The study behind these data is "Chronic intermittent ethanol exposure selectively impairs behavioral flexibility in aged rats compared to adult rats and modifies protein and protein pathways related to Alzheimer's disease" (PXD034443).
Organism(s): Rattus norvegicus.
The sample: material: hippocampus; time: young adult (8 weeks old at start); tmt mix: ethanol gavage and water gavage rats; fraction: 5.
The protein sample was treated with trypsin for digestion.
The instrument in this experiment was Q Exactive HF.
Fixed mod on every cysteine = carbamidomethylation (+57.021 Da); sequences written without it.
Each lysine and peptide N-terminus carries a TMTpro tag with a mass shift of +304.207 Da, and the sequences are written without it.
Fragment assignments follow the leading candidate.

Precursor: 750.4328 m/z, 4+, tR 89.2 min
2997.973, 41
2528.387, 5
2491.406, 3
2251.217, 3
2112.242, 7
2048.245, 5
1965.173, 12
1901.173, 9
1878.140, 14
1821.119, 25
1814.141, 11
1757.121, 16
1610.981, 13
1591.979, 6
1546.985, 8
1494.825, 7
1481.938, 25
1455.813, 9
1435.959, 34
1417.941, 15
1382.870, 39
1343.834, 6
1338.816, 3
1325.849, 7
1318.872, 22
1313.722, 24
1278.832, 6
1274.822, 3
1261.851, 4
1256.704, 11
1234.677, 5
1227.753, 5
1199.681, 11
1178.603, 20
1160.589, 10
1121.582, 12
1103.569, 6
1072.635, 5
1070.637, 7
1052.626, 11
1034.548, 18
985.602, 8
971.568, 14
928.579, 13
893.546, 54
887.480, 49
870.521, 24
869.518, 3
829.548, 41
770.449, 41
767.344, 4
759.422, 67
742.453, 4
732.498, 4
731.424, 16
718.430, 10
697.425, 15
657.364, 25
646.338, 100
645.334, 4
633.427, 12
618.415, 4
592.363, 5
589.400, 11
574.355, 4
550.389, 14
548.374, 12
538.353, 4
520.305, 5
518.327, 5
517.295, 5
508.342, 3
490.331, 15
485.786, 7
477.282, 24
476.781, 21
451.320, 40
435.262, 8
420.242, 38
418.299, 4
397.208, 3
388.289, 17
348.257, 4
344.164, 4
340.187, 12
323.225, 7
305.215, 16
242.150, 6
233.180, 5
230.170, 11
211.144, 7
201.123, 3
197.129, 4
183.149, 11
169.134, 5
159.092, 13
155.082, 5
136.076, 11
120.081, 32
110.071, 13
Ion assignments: immonium F = 120.081, int(GP) = 155.082, int(PV-CO) = 169.134, int(PL-CO) = 183.149, int(PV) = 197.129, int(PL) = 211.144, int(IQ) = 242.150, tag ion = 305.215, int(PEI) = 340.187, int(PVM(ox)) = 344.164, int(GPLE) = 397.208, b1+ = 420.242, y1+ = 451.320, int(GK) = 490.331, b2+ = 517.295, y2+ = 550.389, int(VGK) = 589.400, y3-CH4SO+ = 633.427, b3+ = 646.338, y3+ = 697.425, a4+ = 731.424, y4-CH4SO+ = 732.498, b4+ = 759.422, y5-CH4SO+ = 829.548, b5+ = 887.480, y5+ = 893.546, int(PLEVGK) = 928.579, b6+ = 1034.548, b7-H2O+ = 1103.569, b7+ = 1121.582, b8-H2O+ = 1160.589, b8+ = 1178.603, y6-CH4SO+ = 1261.851, y7-CH4SO+ = 1318.872, y6+ = 1325.849, y7+ = 1382.870, y8-CH4SO+ = 1417.941, y8+ = 1481.938, y9-CH4SO+ = 1546.985, y9+ = 1610.981, y11-CH4SO+ = 1757.121, y12-CH4SO+ = 1814.141, y11+ = 1821.119, y12+ = 1878.140, y13-CH4SO+ = 1901.173, y13+ = 1965.173, y14-CH4SO+ = 2048.245, y14+ = 2112.242
Top hit: DPEIQFSGPLEVGKPVM(ox)VK (high, 99%)
Chemical formula: C118[13C]21H227N25[15N]6O38S
Calculated mass: 2997.7031 Da
Mass error: -0.3 ppm
Matched intensity: 63%
Cleavages seen: 16 of 18
Protein's organism: Rattus norvegicus
Precursor neutral mass: 2997.702 Da